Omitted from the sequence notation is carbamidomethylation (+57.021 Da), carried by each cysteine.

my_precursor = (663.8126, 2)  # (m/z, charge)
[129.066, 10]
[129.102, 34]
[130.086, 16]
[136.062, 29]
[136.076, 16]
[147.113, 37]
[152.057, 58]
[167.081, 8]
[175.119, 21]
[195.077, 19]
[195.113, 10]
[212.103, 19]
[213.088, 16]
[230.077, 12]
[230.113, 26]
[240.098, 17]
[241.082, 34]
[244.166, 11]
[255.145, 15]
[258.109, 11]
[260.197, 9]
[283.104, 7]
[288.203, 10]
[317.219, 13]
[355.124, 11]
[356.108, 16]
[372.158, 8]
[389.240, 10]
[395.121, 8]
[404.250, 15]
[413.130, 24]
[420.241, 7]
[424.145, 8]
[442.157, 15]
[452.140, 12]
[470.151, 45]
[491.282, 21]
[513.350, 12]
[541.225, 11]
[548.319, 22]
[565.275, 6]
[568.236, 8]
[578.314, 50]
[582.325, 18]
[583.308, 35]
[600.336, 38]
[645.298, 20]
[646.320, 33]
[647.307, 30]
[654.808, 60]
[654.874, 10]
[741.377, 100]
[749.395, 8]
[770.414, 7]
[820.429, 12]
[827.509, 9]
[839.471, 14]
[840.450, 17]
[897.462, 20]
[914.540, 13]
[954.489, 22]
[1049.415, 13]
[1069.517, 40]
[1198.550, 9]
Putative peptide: QEDGGVYSSSGLK
ID confidence: 99%
Elemental formula: C55H87N15O23 | Precursor error: +0.5 ppm | Intensity explained: 54% | Protein match: Tyrosine-protein kinase Fer (FER, P16591) | Taxon: Homo sapiens | Measured neutral mass: 1325.611 Da | Stretches of unproven order: none
Marked peaks:
129.102	y1-H2O
130.086	y1-NH3
136.076	immonium Y
147.113	y1
230.077	DGG internal
230.113	a2
240.098	b2-H2O
241.082	b2-NH3
258.109	b2
260.197	y2
317.219	y3
355.124	b3-H2O
356.108	b3-NH3
404.250	y4
413.130	b4-NH3
470.151	b5-NH3
491.282	y5
568.236	b6-H2O
578.314	y6
654.808	precursor-H2O++
741.377	y7
840.450	y8
897.462	y9
954.489	y10
1049.415	b11-H2O
1069.517	y11
1198.550	y12

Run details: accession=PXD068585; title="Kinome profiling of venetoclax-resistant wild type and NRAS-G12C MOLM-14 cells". Derived from Homo sapiens. Sample conditions: strain: MOLM-14; material: cells; genotype: NRAS G12C; extract: multiplexed kinase inhibitor bead enrichment. Protease: trypsin. The peptide ions were fragmented by HCD; the mass spectrometer was Q Exactive HF.